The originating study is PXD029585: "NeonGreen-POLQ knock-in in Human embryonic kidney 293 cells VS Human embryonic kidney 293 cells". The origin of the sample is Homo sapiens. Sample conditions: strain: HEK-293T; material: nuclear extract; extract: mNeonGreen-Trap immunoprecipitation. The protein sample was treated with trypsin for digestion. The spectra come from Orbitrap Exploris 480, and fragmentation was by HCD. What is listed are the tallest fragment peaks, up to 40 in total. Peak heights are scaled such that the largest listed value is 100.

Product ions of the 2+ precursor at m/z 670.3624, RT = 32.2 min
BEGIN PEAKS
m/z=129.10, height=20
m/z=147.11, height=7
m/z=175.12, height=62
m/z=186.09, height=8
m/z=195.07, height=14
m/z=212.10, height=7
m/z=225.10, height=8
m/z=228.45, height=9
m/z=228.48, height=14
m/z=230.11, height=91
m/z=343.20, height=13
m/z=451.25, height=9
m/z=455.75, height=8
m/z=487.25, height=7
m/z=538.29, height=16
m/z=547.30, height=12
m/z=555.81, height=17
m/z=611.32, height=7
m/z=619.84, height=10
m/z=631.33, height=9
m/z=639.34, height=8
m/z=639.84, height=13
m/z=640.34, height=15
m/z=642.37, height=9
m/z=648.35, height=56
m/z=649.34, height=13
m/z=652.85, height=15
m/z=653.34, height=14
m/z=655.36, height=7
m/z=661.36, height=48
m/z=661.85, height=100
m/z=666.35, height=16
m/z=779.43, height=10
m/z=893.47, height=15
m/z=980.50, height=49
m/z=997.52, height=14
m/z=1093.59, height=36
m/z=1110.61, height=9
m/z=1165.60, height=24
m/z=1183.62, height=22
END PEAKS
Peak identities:
175.12  y(1)
212.10  b(2)-H2O
225.10  internal-SH
230.11  b(2)
343.20  b(3)
451.25  y(3)-NH3
455.75  y(7)(2+)
538.29  y(4)-NH3
547.30  y(9)-NH3(2+)
555.81  y(9)(2+)
611.32  y(10)-NH3(2+)
619.84  y(10)(2+)
639.34  b(6)-H2O
661.36  parent-H2O(2+)
661.85  parent-NH3(2+)
666.35  y(5)-NH3
779.43  y(6)-NH3
893.47  y(7)-NH3
980.50  y(8)-NH3
997.52  y(8)
1093.59  y(9)-NH3
1110.61  y(9)
1165.60  b(10)
Suggested sequence: TQLSNLQSHRR 0.99
Modifications: none
Theoretical neutral mass: 1338.7116 Da
Mass error: -1.0 ppm
Intensity explained: 70%
Bonds covered: 5 of 10
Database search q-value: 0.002
Protein match: Zinc finger protein 384 (ZNF384, Q8TF68)
Residues: 385-395
Protein's organism: Homo sapiens
Measured neutral mass: 1338.710 Da
Termini: one end was not made by the enzyme
Order taken from the database: N5-R10